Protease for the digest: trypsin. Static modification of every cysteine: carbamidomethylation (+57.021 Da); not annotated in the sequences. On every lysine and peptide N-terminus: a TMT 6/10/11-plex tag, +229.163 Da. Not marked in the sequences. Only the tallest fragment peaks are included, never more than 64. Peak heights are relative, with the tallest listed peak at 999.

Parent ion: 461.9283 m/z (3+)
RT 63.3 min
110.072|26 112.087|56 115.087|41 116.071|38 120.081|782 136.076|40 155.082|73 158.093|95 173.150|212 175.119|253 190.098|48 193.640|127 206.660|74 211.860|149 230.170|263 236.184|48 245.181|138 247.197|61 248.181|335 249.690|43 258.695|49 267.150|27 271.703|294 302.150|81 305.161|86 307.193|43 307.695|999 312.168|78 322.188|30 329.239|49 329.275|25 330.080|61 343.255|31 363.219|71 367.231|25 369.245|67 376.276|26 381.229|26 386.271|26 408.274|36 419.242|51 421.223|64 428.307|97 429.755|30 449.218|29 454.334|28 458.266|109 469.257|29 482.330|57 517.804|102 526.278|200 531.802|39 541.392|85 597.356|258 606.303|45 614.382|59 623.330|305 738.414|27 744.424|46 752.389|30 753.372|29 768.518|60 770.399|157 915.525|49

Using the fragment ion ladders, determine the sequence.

Precursor m/z = 461.9283, charge = 3+, neutral mass = 1382.763 Da.

Reading from the C-terminal end, the y series starts at water plus a proton (19.018):
y1 175.119: +156.101 = R
y2 322.188: +147.069 = F
y3 469.257: +147.069 = F
y4 526.278: +57.021 = G
y5 623.330: +97.052 = P
y6 770.399: +147.069 = F
Last y ion to MH+: 613.37 = residues left unassigned

b series | from N-terminus | start H+ (1.007):
b1 386.271: +385.264 = R with the terminal +229.16
b3 614.382: +228.111 = maybe D + L/I, or E + V, or M + P; order not shown
b? 915.525: +301.143 = residues left unassigned
From: last b ion; to: whole peptide (MH+ - H2O); difference: 450.23 = residues left unassigned

These singly charged ions give only part of the sequence: R[228.111]FPGFFR.

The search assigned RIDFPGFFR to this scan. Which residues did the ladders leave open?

228.111 Da is ID, whose residues add up to 228.111.
Peptide mass: 1382.766 Da (calculated).

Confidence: very high
Ion assignments:
112.087  imm. R-NH3
120.081  imm. F
155.082  int(PG)
158.093  y1-NH3
175.119  y1
193.640  b1++
230.170  cleaved tag
302.150  int(FPG)
305.161  y2-NH3
307.695  b3++
312.168  y5++
322.188  y2
381.229  b4++
386.271  b1
429.755  b5++
449.218  int(FPGF)
458.266  b6++
469.257  y3
482.330  b2-NH3
526.278  y4
531.802  b7++
597.356  b3-NH3
606.303  y5-NH3
614.382  b3
623.330  y5
744.424  b4-NH3
753.372  y6-NH3
770.399  y6
915.525  b6